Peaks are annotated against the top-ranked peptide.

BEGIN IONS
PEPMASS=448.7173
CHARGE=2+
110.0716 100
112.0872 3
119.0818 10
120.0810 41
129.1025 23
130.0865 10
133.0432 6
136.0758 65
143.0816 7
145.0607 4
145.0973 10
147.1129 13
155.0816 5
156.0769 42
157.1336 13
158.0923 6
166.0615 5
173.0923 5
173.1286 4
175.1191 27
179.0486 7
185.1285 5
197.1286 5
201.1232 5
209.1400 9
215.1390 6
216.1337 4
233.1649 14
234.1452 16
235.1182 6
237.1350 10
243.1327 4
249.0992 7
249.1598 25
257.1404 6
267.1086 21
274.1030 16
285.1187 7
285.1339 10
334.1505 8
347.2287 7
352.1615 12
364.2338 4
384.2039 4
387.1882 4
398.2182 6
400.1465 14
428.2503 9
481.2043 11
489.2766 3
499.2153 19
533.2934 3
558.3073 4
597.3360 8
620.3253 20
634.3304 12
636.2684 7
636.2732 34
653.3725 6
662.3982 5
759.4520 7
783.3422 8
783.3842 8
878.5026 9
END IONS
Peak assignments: 156.08 (y1) | 285.12 (y2) | 400.15 (y3) | 499.22 (y4) | 636.27 (y5) | 783.34 (y6) | 398.22 (b3) | 267.11 (y2-H2O) | 481.20 (y4-H2O) | 233.16 (a2) | 352.16 (internal HVD) | 384.20 (internal FHV) | 110.07 (imm(H)) | 120.08 (imm(F))
Match: IFHVDEH, probability 0.99
Modified residues: none
Monoisotopic mass: 895.4188 Da
Precursor error: +1.4 ppm
Intensity explained: 41%
Bonds covered: 6 of 6
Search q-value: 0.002
Precursor neutral mass: 895.420 Da
Specificity: one end was not made by the enzyme
Residues whose order the peaks leave open: none

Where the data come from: The study covers Spodoptera frugiperda and Trichoplusia ni. Sample details: strain: Sf21; material: cells; extract: tryptic peptides, high pH reversed-phase prefractionated; method: MaxQuant Andromeda peak list, HCD FTMS. Digestion of the proteins employed trypsin. Processing: isotope clusters collapsed and converted to charge 1; other peaks left as measured.